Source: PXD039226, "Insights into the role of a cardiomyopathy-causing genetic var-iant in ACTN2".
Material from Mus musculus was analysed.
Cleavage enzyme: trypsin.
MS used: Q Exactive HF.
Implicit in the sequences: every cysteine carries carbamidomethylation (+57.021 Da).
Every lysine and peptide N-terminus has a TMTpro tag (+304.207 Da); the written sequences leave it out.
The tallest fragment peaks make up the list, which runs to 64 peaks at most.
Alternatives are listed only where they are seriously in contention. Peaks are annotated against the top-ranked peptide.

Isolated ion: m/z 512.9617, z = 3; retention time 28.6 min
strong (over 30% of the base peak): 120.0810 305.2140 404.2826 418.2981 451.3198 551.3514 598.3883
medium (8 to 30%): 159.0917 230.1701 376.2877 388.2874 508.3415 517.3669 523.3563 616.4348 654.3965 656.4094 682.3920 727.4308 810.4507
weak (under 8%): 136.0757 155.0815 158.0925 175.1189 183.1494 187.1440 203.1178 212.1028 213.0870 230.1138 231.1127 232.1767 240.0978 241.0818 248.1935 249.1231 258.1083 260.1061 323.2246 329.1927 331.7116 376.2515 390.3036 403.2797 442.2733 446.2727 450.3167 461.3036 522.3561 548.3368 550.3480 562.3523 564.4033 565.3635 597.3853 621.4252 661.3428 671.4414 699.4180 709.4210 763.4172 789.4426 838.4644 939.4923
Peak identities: b(2) = 551.3514 | y(1) = 451.3198 | b(1) = 404.2826 | Imm-F = 120.0810 | intact tag = 305.2140 | y(2) = 598.3883 | b(3) = 682.3920 | a(1) = 376.2877 | a(2) = 523.3563 | y(3) = 727.4308 | a(3) = 654.3965 | b(4) = 810.4507 | int(QE) = 258.1083 | int(QE-H2O) = 240.0978 | int(MQ) = 260.1061 | y(4)-NH3 = 838.4644 | y(3)-H2O = 709.4210 | int(QE-CO) = 230.1138 | b(5) = 939.4923
Call: VFMQEFK
Certainty: 0.99
Elemental formula: C60[13C]14H115N11[15N]4O17S | Monoisotopic mass: 1535.8667 Da | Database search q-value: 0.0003 | From protein: Actin-related protein 2/3 complex subunit 2 (Arpc2, Q9CVB6) | Residues: 180-186 | Species: Mus musculus | Measured neutral mass: 1535.863 Da | Order not fixed by the main ion series: none